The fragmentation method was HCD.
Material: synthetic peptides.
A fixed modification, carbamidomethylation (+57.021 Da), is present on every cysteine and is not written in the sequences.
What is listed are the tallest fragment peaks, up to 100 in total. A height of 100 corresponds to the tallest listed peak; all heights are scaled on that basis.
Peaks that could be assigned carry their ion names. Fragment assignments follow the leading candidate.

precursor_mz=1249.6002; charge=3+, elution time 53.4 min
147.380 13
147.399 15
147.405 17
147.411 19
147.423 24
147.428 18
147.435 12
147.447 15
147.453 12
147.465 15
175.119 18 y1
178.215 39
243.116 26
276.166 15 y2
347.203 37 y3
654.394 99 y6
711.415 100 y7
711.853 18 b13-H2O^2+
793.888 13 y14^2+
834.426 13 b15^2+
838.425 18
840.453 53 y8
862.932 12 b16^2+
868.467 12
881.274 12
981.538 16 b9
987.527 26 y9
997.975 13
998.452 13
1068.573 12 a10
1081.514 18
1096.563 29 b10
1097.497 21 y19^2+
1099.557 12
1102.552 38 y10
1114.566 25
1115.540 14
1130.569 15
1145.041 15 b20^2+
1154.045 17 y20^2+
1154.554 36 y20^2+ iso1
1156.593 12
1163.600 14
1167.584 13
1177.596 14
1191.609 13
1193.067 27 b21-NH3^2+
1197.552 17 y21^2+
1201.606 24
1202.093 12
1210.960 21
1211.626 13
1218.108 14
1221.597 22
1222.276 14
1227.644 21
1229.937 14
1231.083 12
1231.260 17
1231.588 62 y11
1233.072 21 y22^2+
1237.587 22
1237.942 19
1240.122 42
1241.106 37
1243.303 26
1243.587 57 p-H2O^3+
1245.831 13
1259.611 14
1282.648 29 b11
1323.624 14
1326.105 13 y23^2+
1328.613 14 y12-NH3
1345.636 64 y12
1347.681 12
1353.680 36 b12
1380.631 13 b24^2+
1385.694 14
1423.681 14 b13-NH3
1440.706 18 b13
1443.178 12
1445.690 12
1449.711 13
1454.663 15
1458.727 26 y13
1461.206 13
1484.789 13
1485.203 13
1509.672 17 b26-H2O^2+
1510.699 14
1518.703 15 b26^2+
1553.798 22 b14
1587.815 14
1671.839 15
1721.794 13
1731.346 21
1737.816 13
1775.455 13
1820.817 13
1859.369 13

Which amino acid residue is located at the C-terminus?
Arginine, written R.

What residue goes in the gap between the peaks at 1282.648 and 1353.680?
Gap: 71.032 | Match: alanine (A) | Residue mass: 71.037

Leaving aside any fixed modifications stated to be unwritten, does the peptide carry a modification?
Modifications to report: none.

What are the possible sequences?
- ATNPLNKELDWASINGFCEQLNEDFEGPPLATR	99%

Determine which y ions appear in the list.
y1, y2, y3, y6, y7, y8, y9, y10, y11, y12, y13, y14, y19, y20, y21, y22 and y23.